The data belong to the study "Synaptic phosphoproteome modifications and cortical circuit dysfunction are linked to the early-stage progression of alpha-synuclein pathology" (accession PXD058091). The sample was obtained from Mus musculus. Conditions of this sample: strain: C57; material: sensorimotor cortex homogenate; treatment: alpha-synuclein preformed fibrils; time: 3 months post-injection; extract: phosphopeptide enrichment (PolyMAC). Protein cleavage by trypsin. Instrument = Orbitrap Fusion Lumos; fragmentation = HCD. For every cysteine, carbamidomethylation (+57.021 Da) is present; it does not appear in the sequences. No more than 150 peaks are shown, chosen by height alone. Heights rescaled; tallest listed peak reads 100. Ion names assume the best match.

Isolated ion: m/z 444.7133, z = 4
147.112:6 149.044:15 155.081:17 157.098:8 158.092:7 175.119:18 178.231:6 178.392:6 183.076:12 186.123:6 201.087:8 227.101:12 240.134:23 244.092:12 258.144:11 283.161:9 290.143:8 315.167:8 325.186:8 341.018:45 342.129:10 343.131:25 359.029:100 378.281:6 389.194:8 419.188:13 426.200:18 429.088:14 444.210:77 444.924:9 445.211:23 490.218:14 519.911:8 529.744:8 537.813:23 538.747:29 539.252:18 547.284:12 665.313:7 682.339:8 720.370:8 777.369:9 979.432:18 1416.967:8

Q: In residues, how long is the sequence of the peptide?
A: 15 residues long.

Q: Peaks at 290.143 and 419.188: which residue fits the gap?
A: The difference is 129.045, which corresponds to glutamate (E), residue mass 129.043.

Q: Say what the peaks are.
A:
| m/z | ion |
|---|---|
| 175.119 | y1 +R |
| 290.143 | y2 +D |
| 419.188 | y3 +E |
| 547.284 | y4 +K |
| 777.369 | y6 +TE |
| 389.194 | y6(2+) |
| 979.432 | y8 +SD |
| 490.218 | y8(2+) |
| 538.747 | y9(2+) +P |
| 201.087 | b2 +EA |
| 158.092 | y1-17 |
| 529.744 | y9-18(2+) |
| 183.076 | b2-18 |
| 682.339 | b6-18 |
| 539.252 | y9(2+) isotope |

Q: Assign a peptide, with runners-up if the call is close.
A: EAEEKLPSDTEKEDR (0.99)

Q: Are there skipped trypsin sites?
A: 2 skipped, after K5 and K12.

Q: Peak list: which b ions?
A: b2.

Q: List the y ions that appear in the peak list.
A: y1, y2, y3, y4, y6, y8 and y9.